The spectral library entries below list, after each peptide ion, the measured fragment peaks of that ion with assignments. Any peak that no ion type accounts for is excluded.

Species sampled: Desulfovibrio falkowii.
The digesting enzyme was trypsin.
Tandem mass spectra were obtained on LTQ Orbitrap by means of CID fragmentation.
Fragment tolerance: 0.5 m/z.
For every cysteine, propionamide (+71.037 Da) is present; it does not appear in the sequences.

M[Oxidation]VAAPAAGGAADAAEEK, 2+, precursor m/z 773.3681
(247.01 178) "b2"
(547.26 138) "y5"
(557.28 71) "b6"
(614.82 113) "y14^2"
(733.16 225) "y7"
(764.51 101) "p-18^2"
(1157.55 1000) "y13"
(1228.54 233) "y14"
How sure: secure, 99%